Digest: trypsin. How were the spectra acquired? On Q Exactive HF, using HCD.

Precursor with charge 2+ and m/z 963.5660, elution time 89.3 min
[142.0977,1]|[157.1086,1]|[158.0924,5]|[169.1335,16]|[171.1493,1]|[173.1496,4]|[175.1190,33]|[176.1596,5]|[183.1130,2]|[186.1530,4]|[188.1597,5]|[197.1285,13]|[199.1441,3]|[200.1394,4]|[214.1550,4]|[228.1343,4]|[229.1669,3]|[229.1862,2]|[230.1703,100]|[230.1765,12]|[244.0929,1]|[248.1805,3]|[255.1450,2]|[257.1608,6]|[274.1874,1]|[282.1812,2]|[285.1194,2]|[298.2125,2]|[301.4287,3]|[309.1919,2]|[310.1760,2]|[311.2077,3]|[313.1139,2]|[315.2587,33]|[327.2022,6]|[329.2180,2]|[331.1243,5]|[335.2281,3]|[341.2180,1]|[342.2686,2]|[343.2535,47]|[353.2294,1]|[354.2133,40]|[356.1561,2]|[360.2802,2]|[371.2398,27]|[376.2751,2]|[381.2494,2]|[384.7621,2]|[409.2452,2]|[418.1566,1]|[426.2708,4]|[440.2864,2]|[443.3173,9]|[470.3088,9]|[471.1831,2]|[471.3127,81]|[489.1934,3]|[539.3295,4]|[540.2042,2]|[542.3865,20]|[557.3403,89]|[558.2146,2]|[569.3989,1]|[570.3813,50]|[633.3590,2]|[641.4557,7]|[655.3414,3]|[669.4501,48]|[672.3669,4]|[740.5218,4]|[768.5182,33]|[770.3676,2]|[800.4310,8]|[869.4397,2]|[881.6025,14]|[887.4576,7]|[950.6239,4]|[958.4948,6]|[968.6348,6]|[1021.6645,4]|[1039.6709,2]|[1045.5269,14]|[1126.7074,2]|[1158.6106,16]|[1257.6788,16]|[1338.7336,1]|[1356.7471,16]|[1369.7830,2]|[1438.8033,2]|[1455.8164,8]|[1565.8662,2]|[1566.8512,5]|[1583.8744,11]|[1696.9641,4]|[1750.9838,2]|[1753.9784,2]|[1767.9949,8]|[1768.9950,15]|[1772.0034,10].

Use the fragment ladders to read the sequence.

For the precursor at m/z 963.5660 in charge state 2+, the neutral mass is 1925.117 Da.

y series read C-terminus first; origin at water plus a proton (19.018):
y1 175.1190: +156.1012 = R
y2 274.1874: +99.0684 = V
y3 371.2398: +97.0524 = P
y4 470.3088: +99.0690 = V
y5 557.3403: +87.0315 = S
y6 672.3669: +115.0266 = perhaps D
y? 800.4310: +128.0641 = a gap consistent with Q, or A + G
y? 887.4576: +87.0266 = S
y? 958.4948: +71.0372 = A
y? 1045.5269: +87.0321 = S
y? 1158.6106: +113.0837 = L/I
y? 1257.6788: +99.0682 = V
y? 1356.7471: +99.0683 = V
y? 1455.8164: +99.0693 = V
y? 1583.8744: +128.0580 = Q
The last y ion falls 342.25 short of MH+, which corresponds to L/I with the terminal +229.16

We read the b series from the N-terminus, starting from a proton (1.007):
b1 343.2535: +342.2462 = L/I with the terminal +229.16
b2 471.3127: +128.0592 = Q
b3 570.3813: +99.0686 = V
b4 669.4501: +99.0688 = V
b5 768.5182: +99.0681 = V
b6 881.6025: +113.0843 = L/I
b7 968.6348: +87.0323 = S
b8 1039.6709: +71.0361 = A
b9 1126.7074: +87.0365 = S
b? 1369.7830: +243.0756 = a gap consistent with D + Q, or E + N

These steps get as far as (tmt)-LQVVVLSAS(128.0641 Da)(115.0266 Da)SVPVR, leaving the gaps open. L is written for L/I.

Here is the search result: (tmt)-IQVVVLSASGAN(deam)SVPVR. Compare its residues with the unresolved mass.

- GA: calculated 128.059, observed 128.0641
- N(deam): calculated 115.027, observed 115.0266
Its calculated mass is 1925.115 Da, and the precursor gives 1925.117.

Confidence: 0.99
Interpreted peaks: 157.1086 y1-18, 158.0924 y1-17, 169.1335 int VP-28, 171.1493 int VV-28, 175.1190 y1, 197.1285 int VP, 199.1441 int VV, 200.1394 int QV-28, 228.1343 int QV, 230.1703 cleaved tag, 244.0929 int GAN(deam), 257.1608 y2-17, 274.1874 y2, 298.2125 int VVV, 315.2587 a1, 327.2022 int QVV, 331.1243 int SGAN(deam), 343.2535 b1, 353.2294 y3-18, 354.2133 y3-17, 371.2398 y3, 426.2708 int QVVV, 443.3173 a2, 470.3088 y4, 471.3127 b2, 539.3295 y5-18, 542.3865 a3, 557.3403 y5, 570.3813 b3, 641.4557 a4, 655.3414 y6-17, 669.4501 b4, 672.3669 y6, 740.5218 a5, 768.5182 b5, 800.4310 y8, 869.4397 y9-18, 881.6025 b6, 887.4576 y9, 950.6239 b7-18, 958.4948 y10, 968.6348 b7, 1021.6645 b8-18, 1039.6709 b8, 1045.5269 y11, 1126.7074 b9, 1158.6106 y12, 1257.6788 y13, 1338.7336 y14-18, 1356.7471 y14, 1369.7830 b12, 1438.8033 b13-18, 1455.8164 y15, 1565.8662 y16-18, 1566.8512 y16-17, 1583.8744 y16